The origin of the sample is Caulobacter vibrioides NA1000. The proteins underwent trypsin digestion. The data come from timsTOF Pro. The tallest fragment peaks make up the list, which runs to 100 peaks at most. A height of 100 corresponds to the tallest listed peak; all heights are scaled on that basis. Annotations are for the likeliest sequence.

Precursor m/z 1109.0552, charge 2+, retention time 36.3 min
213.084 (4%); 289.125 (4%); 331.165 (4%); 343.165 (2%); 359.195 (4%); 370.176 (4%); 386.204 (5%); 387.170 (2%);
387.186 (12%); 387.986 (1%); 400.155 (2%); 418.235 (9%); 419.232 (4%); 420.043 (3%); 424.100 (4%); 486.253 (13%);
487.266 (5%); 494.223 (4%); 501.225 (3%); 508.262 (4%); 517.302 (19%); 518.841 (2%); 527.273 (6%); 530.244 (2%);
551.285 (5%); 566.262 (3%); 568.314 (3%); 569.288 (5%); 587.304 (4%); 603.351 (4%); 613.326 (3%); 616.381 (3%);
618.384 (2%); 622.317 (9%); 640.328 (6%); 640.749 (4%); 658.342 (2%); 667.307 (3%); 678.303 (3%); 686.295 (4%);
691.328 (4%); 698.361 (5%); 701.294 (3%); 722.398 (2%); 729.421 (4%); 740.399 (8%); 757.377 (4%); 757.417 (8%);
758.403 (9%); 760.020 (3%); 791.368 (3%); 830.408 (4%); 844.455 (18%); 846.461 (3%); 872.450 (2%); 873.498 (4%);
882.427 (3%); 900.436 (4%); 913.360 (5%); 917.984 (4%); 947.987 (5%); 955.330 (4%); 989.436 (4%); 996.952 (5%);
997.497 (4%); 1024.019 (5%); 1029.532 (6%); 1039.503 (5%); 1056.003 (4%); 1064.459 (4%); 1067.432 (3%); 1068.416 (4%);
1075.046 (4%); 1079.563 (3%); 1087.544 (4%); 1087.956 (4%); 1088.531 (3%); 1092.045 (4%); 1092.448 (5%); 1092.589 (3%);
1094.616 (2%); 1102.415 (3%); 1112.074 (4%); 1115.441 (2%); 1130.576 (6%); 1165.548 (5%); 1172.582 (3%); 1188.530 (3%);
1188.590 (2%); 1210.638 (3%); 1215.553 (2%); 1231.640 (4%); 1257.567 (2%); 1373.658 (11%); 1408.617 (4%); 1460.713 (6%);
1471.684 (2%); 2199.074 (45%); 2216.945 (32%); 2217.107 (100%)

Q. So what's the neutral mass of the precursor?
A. Subtract 1.00728 from the m/z and multiply the result by 2: 2216.096 Da.

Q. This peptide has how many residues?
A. Residues: 22.

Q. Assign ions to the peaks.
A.
213.08 b2-H2O
359.20 a4
387.19 b4
418.24 y4
486.25 b5
517.30 y5
569.29 b6-H2O
587.30 b6
640.33 b7-H2O
658.34 b7
729.42 a8
757.42 b8
844.46 y8
872.45 b9
1029.53 y10
1087.54 b11
1130.58 y11
1188.59 b12
1231.64 y12
1373.66 b14
1460.71 y14
2217.11 prec

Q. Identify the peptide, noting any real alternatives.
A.
#1 TEGVVTAVDNTTGQPMVVVDGK (prob. 99%)

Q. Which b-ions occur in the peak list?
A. b4, b5, b6, b7, b8, b9, b11, b12 and b14.

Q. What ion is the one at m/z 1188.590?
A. For m/z 1188.590, the assignment is b12: the first 12 residues (TEGVVTAVDNTT), charge 1+.